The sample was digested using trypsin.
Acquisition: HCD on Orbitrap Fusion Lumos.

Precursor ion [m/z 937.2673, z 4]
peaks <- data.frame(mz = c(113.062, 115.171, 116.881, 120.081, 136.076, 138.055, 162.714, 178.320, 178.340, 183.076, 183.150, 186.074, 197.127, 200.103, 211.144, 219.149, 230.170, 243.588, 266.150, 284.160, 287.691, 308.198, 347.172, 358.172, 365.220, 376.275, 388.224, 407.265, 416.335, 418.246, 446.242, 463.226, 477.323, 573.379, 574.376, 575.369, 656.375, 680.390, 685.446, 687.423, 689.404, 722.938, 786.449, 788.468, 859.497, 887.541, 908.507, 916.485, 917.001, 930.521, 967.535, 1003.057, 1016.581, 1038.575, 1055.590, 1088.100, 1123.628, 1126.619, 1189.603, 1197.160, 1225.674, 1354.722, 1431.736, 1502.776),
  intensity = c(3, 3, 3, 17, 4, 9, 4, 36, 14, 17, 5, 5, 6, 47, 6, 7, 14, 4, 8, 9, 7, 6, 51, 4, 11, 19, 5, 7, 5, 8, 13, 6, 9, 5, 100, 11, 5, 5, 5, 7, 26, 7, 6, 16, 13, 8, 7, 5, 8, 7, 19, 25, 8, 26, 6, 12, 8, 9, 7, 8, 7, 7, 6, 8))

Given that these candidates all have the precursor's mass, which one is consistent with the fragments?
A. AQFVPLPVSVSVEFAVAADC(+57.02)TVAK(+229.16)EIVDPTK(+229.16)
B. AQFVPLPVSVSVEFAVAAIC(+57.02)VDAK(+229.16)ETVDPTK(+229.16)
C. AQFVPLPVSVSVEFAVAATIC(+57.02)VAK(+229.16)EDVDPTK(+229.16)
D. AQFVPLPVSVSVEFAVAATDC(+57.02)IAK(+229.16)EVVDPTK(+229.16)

AQFVPLPVSVSVEFAVAATDC(+57.02)IAK(+229.16)EVVDPTK(+229.16), listed as D. Matches among the b and y ions: 18 for A, 18 for B, 19 for C and 24 for D.

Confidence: almost certain, 99%
Ions assigned:
574.38  y3
347.17  b3
200.10  b2
689.40  y4
1038.58  y15^2
1003.06  y14^2
967.54  y13^2
376.28  y1
120.08  immonium F
183.08  b2-NH3
788.47  y5
230.17  whole tag
446.24  b4
859.50  y11^2
1088.10  y16^2
477.32  y2
284.16  int(PVS)
917.00  y12^2
266.15  int(PVS-H2O)
1123.63  y17^2
1016.58  y7
887.54  y6
1197.16  y18^2
418.25  a4
722.94  y9^2
407.27  int(VPLP)
1354.72  y21^2
287.69  y3^2
687.42  y8^2
1225.67  y30^3
908.51  y12-NH3^2
211.14  int(PL)
197.13  int(VP)
308.20  int(PLP)
685.45  int(K(+229.16)EVV)
656.38  b6
183.15  int(PL-CO)